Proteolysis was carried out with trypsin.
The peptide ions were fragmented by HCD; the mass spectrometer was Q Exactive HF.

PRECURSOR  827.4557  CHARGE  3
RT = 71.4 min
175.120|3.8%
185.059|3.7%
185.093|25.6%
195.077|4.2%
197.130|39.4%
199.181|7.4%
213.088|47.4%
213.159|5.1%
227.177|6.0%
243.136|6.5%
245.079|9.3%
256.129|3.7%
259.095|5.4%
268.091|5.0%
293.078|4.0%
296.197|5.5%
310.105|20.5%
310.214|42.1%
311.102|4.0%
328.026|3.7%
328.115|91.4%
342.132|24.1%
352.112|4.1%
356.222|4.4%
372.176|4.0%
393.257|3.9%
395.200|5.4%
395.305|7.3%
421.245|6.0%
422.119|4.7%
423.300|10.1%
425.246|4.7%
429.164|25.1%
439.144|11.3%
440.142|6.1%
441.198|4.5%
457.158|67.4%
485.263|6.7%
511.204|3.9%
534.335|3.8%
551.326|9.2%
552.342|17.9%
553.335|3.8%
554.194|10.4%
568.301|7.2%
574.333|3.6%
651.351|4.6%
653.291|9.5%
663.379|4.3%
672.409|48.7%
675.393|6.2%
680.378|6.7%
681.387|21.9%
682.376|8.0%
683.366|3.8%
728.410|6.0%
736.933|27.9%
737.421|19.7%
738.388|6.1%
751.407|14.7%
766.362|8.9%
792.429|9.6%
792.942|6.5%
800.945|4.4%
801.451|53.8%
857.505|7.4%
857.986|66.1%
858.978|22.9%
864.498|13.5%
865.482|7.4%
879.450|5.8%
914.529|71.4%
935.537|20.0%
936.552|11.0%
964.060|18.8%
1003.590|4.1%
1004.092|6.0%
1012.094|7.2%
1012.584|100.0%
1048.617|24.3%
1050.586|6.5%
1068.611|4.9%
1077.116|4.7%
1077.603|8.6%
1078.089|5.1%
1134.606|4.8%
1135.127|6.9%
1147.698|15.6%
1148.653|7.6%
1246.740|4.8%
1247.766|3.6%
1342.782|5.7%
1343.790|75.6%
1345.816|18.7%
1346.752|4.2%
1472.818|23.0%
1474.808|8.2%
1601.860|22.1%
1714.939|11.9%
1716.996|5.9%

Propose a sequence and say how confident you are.
  DPDEPVLLEEPVVLALAEK[Dimethyl]YGR | 0.90

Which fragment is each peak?
* 175.120 = y1
* 185.093 = a2
* 195.077 = b2-H2O
* 197.130 = int. PV
* 199.181 = int. LL-CO
* 213.088 = b2
* 213.159 = int. VL
* 227.177 = int. LL
* 243.136 = int. LE
* 245.079 = int. DE
* 259.095 = int. EE
* 296.197 = int. PVV
* 310.105 = b3-H2O
* 310.214 = int. PVL
* 328.115 = b3
* 342.132 = int. PDE
* 356.222 = int. LLE
* 372.176 = int. LEE
* 395.200 = y3
* 423.300 = int. PVLL
* 429.164 = a4
* 439.144 = b4-H2O
* 441.198 = int. DEPV
* 457.158 = b4
* 485.263 = int. LLEE
* 551.326 = y4
* 552.342 = int. PVLLE
* 653.291 = b6
* 672.409 = y12^2
* 680.378 = y5
* 681.387 = int. PVLLEE
* 728.410 = y13-NH3^2
* 736.933 = y13^2
* 751.407 = y6
* 766.362 = b7
* 792.429 = y14-H2O^2
* 792.942 = y14-NH3^2
* 801.451 = y14^2
* 857.986 = y15^2
* 864.498 = y7
* 879.450 = b8
* 914.529 = y16^2
* 935.537 = y8
* 964.060 = y17^2
* 1003.590 = y18-H2O^2
* 1004.092 = y18-NH3^2
* 1012.584 = y18^2
* 1048.617 = y9
* 1068.611 = y19-NH3^2
* 1077.116 = y19^2
* 1134.606 = y20^2
* 1147.698 = y10
* 1246.740 = y11
* 1343.790 = y12
* 1472.818 = y13
* 1601.860 = y14

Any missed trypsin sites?
None were missed.

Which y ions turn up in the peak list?
y1, y3, y4, y5, y6, y7, y8, y9, y10, y11, y12, y13, y14, y15, y16, y17, y18, y19 and y20.

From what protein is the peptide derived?
Aldo-keto reductase family 1 member A1 (AKR1A1, P14550), residues 222 to 243.

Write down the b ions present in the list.
b2, b3, b4, b6, b7 and b8.